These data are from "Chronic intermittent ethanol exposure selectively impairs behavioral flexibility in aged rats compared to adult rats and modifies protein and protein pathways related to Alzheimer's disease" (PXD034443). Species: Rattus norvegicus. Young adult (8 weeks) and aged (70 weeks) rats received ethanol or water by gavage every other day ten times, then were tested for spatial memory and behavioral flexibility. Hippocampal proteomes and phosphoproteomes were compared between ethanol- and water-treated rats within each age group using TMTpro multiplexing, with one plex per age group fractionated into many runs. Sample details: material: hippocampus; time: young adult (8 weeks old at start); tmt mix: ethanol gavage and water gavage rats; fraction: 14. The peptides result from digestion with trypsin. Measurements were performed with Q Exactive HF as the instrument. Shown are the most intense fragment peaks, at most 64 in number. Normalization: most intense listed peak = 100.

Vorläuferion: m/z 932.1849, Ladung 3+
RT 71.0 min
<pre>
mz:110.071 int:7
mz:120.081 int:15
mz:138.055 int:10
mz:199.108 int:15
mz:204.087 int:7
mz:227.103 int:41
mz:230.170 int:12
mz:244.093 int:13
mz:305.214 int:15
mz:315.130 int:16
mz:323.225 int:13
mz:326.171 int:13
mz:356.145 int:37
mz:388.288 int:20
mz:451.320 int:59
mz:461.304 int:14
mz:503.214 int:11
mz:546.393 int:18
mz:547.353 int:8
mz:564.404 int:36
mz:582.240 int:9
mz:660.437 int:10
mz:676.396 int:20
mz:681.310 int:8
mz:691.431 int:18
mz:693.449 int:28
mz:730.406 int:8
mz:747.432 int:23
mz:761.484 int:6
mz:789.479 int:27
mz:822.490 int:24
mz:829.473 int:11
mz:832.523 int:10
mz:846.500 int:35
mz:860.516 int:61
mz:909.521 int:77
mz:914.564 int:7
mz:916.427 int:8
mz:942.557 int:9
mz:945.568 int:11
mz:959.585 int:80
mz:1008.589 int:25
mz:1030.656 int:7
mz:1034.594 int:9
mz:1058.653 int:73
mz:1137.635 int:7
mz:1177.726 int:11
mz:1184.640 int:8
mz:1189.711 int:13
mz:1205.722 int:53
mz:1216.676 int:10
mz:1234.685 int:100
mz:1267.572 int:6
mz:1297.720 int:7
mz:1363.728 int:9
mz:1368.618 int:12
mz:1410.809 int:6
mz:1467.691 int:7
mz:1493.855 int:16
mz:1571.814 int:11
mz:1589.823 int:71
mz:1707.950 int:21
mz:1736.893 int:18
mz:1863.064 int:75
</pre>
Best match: IK[+304.2071]NEAVVFPEEPEVSEELK[+304.2071] (99%)
Mods: a TMTpro tag on K2 and a TMTpro tag on K19 | Formula: C114[13C]14H206N24[15N]4O40 | Calculated mass: 2793.5297 Da | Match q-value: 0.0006 | From protein: Calcium/calmodulin-dependent protein kinase kinase 1 (Camkk1, P97756) | Location: 365-383 | Observed mass: 2793.533 Da | Order taken from the database: I1-K2, P9-E10
Peak annotations: 451.320 -> y(1); 564.404 -> y(2); 693.449 -> y(3); 822.490 -> y(4); 909.521 -> y(5); 1008.589 -> y(6); 1137.635 -> y(7); 1234.685 -> y(8); 1363.728 -> y(9); 1589.823 -> y(11); 1736.893 -> y(12); 546.393 -> b(2); 660.437 -> b(3); 789.479 -> b(4); 860.516 -> b(5); 959.585 -> b(6); 1058.653 -> b(7); 1205.722 -> b(8); 1216.676 -> y(8)-H2O; 1571.814 -> y(11)-H2O; 942.557 -> b(6)-NH3; 761.484 -> a(4); 832.523 -> a(5); 1030.656 -> a(7); 1177.726 -> a(8); 199.108 -> PE-CO internal; 227.103 -> PE internal; 244.093 -> NE internal; 315.130 -> NEA internal; 326.171 -> PEV internal; 356.145 -> PEE internal; 503.214 -> FPEE internal; 547.353 -> K[+304.2071]N internal; 582.240 -> PEEPE internal; 676.396 -> K[+304.2071]NE internal; 681.310 -> PEEPEV internal; 747.432 -> K[+304.2071]NEA internal; 120.081 -> Imm-F; 305.214 -> whole tag